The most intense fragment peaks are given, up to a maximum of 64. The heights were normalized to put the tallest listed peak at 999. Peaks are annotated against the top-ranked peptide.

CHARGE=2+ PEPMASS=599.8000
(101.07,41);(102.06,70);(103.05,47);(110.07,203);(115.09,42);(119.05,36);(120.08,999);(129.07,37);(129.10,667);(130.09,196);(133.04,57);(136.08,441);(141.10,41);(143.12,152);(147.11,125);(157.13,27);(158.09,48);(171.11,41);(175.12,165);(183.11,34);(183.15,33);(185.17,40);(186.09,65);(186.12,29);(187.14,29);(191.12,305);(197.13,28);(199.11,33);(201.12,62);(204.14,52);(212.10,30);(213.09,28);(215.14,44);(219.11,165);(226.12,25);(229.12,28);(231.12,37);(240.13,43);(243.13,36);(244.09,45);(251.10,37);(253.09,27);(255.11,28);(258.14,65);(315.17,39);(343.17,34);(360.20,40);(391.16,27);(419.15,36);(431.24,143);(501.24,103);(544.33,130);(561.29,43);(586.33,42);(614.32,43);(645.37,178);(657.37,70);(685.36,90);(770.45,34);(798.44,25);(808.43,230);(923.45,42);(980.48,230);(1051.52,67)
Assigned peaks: y1 +R 175.12 | y3 +NA 360.20 | y4 +A 431.24 | y5 +I 544.33 | y6 +T 645.37 | y7 +Y 808.43 | y8 +D 923.45 | y9 +G 980.48 | y10 +A 1051.52 | b2 +FA 219.11 | b4 +GD 391.16 | y1-NH3 158.09 | y3-NH3 343.17 | a2 191.12 | int AG-CO 101.07 | int AG 129.07 | int AN 186.09 | int TI-CO 187.14 | int TI-H2O 197.13 | int TI 215.14 | int AGD 244.09 | immonium F 120.08 | immonium Y 136.08
Rank 1: FAGDYTIANAR
Match confidence: fairly confident
Modifications: none
Formula: C53H79N15O17
Calculated mass: 1197.5778 Da
Explained intensity: 55%
Source protein: Protein XRP2 (RP2, O75695)
Order taken from the database: N9-A10

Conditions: organism=Homo sapiens. Conditions of this sample: material: peripheral blood mononuclear cells; treatment: untreated control; extract: cytoplasmic proteins; method: LC-MS/MS, Q Exactive. Fragmented using HCD.